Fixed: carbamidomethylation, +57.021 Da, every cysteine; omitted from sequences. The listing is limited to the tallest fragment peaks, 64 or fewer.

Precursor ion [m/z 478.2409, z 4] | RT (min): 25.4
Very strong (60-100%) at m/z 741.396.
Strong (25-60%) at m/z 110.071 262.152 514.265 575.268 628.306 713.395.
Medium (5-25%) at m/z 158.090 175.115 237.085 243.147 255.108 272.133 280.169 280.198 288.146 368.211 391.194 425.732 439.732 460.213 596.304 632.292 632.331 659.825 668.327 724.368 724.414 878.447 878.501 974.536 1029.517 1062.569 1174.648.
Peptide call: DRLENIHIAESGPSESR
Chance of being right: 0.99
Formula: C78H128N26O30
Mass error: +2.9 ppm
Bond coverage: 12 of 16
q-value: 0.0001
Measured neutral mass: 1908.934 Da
Labelled peaks: 262.152 y2, 391.194 y3, 575.268 y5, 288.146 y5 2+, 632.292 y6, 460.213 y9 2+, 272.133 b2, 514.265 b4, 628.306 b5, 741.396 b6, 878.447 b7, 439.732 b7 2+, 1062.569 b9, 596.304 b10 2+, 668.327 b12 2+, 158.090 y1-NH3, 255.108 b2-NH3, 724.368 b6-NH3, 659.825 b12-NH3 2+, 713.395 a6, 110.071 immonium H

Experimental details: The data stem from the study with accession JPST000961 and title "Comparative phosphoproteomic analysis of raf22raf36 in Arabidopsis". The sample was taken from Arabidopsis thaliana. Peptides were produced with trypsin as the protease. The mass spectrometer was TripleTOF 5600.